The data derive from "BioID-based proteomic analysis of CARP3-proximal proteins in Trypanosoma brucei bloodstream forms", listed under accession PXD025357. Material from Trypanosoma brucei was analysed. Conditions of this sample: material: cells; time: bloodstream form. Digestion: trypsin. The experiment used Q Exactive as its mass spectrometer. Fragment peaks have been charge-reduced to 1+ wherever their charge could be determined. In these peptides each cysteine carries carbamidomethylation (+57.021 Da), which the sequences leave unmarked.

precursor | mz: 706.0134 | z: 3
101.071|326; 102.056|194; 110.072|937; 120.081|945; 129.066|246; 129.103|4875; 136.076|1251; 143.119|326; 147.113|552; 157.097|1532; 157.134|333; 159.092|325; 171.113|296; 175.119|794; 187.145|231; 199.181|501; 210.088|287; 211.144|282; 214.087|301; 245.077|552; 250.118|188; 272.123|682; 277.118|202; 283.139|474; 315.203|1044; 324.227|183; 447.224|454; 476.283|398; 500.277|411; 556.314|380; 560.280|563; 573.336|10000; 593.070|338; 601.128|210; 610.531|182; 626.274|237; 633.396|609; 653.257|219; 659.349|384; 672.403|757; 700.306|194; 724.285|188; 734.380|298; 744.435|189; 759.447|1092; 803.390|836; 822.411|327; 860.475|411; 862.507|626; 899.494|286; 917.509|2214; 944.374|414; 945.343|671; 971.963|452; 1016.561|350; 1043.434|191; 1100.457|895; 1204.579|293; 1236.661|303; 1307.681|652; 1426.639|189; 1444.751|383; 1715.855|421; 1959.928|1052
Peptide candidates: {"GVDEGDVHAGYVGTSVPTSLR": "near certain"}
Modifications: none | Formula: C90H142N26O33 | Calculated mass: 2115.0233 Da | Mass error: -2.3 ppm | Explained intensity: 70% | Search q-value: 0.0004 | Protein match: Eukaryotic release factor 3, putative (Tb11.02.4030, Q385F3) | Position in protein: 558-578 | Protein's organism: Trypanosoma brucei
Identified fragments: 101.071 (internal AG-CO) | 102.056 (immonium E) | 110.072 (immonium H) | 129.066 (internal AG) | 129.103 (a(2)) | 136.076 (immonium Y) | 157.097 (b(2)) | 175.119 (y(1)) | 245.077 (internal DE) | 272.123 (b(3)) | 476.283 (y(4)) | 500.277 (y(10)-NH3²⁺) | 556.314 (y(5)-NH3) | 573.336 (y(5)) | 672.403 (y(6)) | 759.447 (y(7)) | 860.475 (y(8)) | 899.494 (y(9)-H2O) | 917.509 (y(9)) | 971.963 (y(19)-NH3²⁺) | 1016.561 (y(10)) | 1100.457 (b(11)) | 1236.661 (y(12)) | 1307.681 (y(13)) | 1426.639 (b(15)-H2O) | 1444.751 (y(14)) | 1715.855 (y(17)) | 1959.928 (y(19))